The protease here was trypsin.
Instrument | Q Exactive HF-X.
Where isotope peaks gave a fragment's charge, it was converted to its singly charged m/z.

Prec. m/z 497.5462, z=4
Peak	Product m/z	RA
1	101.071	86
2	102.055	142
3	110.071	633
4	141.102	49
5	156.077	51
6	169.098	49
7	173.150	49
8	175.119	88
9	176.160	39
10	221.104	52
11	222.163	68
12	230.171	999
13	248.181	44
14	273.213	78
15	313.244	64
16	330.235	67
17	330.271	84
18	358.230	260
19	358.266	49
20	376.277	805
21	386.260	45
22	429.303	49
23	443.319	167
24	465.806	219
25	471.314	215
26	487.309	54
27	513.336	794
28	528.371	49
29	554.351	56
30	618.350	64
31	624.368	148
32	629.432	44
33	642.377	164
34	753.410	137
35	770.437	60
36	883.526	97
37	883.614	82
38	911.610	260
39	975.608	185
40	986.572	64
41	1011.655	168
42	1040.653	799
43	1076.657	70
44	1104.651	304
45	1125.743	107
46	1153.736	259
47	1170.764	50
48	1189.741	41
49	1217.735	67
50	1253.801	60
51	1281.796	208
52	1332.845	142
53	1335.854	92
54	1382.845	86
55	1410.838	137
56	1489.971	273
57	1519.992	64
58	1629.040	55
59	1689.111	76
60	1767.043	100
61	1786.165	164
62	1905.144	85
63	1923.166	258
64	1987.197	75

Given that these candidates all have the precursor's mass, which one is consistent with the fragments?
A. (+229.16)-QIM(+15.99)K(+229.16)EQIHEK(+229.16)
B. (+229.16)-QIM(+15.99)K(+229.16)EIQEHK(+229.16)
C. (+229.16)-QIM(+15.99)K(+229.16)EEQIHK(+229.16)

Answer: B, (+229.16)-QIM(+15.99)K(+229.16)EIQEHK(+229.16). Matched b and y ions: 8 for A, 11 for B and 8 for C.

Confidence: 0.99
Assigned peaks:
101.07  imm. Q
102.06  imm. E
110.07  imm. H
230.17  intact tag
330.24  a1
358.23  b1
358.27  y1-H2O
376.28  y1
443.32  a2
471.31  b2
513.34  y2
554.35  b3-CH4SO
618.35  b3
624.37  y3-H2O
642.38  y3
753.41  y4-NH3
770.44  y4
883.53  y5
911.61  b4-CH4SO
975.61  b4
1040.65  b5-CH4SO
1076.66  a5
1104.65  b5
1153.74  b6-CH4SO
1189.74  a6
1217.74  b6
1281.80  b7-CH4SO
1410.84  b8-CH4SO